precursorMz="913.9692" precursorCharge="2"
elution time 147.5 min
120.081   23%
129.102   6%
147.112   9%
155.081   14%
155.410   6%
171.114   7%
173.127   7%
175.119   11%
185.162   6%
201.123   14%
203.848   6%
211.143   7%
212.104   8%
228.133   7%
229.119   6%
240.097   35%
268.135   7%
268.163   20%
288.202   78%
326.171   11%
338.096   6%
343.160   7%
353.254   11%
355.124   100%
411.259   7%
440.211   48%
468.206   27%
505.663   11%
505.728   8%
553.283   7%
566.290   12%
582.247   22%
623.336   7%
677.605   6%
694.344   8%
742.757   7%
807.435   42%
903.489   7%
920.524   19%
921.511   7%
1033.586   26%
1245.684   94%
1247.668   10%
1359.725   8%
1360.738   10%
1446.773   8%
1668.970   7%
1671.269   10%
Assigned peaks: 175.119 y1, 288.202 y2, 566.290 y4, 694.344 y5, 807.435 y6, 920.524 y7, 1033.586 y8, 1245.684 y10, 623.336 y10++, 1359.725 y11, 240.097 b2, 355.124 b3, 468.206 b4, 582.247 b5, 903.489 y7-NH3, 338.096 b3-NH3, 212.104 a2, 440.211 a4, 201.123 DL-CO internal, 228.133 LN internal, 229.119 DL internal, 326.171 PDL internal, 343.160 DLN internal, 1360.738 y11 M+1
Potential peptides:
1) [Gln->pyro-Glu]-QQDLNPDLILQYDIR | very high
Modifications: cyclisation to pyroglutamate on the N-terminus | Molecular formula: C81H127N21O27 | Calculated mass: 1825.9210 Da | Precursor error: +1.5 ppm | Matched intensity: 74% | Organism: Homo sapiens | Stretches of unproven order: Q1-Q2, P6-D7, Y12-D13

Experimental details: Sample species: Homo sapiens. The sample: strain: primary erythroid progenitor (CFU-E) cells; material: whole cell lysate; clinical group: healthy donor; treatment: unstimulated, growth factor deprived; method: label-free LC-MS/MS, Q Exactive. Enzymatic digestion was performed using trypsin. The technique used to fragment the peptides was HCD.